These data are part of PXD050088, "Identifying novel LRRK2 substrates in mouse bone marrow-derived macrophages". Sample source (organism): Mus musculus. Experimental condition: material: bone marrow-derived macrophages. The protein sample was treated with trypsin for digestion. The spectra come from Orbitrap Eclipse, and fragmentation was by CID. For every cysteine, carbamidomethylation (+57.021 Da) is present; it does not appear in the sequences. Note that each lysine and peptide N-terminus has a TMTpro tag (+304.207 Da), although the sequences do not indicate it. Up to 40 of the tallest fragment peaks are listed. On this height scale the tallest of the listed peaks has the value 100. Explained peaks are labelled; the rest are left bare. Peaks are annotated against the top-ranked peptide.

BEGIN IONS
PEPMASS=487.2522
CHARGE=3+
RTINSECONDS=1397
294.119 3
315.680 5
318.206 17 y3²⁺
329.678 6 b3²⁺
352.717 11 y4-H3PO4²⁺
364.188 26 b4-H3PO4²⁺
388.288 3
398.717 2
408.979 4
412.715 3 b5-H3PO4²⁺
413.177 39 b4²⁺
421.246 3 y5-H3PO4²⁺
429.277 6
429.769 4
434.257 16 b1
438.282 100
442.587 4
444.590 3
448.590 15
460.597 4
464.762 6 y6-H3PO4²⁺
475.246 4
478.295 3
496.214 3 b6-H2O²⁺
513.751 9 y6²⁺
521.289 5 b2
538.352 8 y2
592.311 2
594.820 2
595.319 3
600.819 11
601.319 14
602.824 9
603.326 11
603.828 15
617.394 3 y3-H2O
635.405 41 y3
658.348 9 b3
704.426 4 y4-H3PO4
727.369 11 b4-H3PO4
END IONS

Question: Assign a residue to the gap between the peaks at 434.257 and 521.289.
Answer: A difference of 87.032 is observed; it matches serine (S), residue mass 87.032.

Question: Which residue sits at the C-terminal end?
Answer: K (lysine).

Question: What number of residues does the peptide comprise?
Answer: 7 residues.

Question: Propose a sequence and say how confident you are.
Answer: ESHS(ph)PSK
Confidence: 99%
Not ruled out: -

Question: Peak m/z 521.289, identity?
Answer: The peak at m/z 521.289 belongs to b2, i.e. the first 2 residues (ES), charge 1+.

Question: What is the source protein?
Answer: Fibrosin-like 1 (Fbrsl1, E9Q9T0), residues 803 to 809 (other genes whose proteins hold it: 1).